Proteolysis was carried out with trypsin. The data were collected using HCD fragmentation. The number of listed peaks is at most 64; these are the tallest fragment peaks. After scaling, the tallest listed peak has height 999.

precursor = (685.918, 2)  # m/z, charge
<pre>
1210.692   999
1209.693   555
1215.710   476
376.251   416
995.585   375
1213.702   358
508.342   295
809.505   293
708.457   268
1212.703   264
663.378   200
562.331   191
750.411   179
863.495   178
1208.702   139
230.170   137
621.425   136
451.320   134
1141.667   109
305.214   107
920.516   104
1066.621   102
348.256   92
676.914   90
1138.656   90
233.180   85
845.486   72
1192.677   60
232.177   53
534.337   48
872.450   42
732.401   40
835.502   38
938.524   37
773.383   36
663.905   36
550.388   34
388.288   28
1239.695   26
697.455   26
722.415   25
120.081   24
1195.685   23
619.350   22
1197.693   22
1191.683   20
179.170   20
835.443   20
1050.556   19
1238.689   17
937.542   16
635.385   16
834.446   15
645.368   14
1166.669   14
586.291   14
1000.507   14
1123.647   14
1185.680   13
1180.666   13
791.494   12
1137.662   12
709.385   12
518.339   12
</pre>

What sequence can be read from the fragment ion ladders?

The precursor ion at m/z 685.918 carries charge 2+, so its neutral mass is 1369.821 Da.

y series, C-terminal residue first, counted from water plus a proton (19.018):
y1 451.320: +432.302 = K(+304.21)
y2 508.342: +57.022 = G
y3 621.425: +113.083 = L/I
y4 708.457: +87.032 = S
y5 809.505: +101.048 = T
y6 995.585: +186.080 = W
Intact peptide (MH+) less the final y ion: 375.24 = A with the terminal +304.21

b-ion ladder, read starting at the N-terminus, from a single proton (1.007):
b1 376.251: +375.244 = A with the terminal +304.21
b2 562.331: +186.080 = W
b3 663.378: +101.047 = T
b4 750.411: +87.033 = S
b5 863.495: +113.084 = L/I
b6 920.516: +57.021 = G
Gap from the last b ion to MH+ - H2O: 432.30 = K(+304.21)

The spectrum is assigned to [TMTpro]-AWTSLGK[TMTpro], calculated mass 1369.821 Da. The masses do not tell L from I, so that choice is not read from the ladders.

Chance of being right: 0.99
Peak assignments: {"y1": 451.320, "y2": 508.342, "y3": 621.425, "y4": 708.457, "y5": 809.505, "y6": 995.585, "b1": 376.251, "b2": 562.331, "b3": 663.378, "b4": 750.411, "b5": 863.495, "b6": 920.516, "y5-H2O": 791.494, "b3-H2O": 645.368, "b4-H2O": 732.401, "b5-H2O": 845.486, "a1": 348.256, "a2": 534.337, "a3": 635.385, "a4": 722.415, "a5": 835.502, "parent-H2O++": 676.914, "intact tag": 305.214}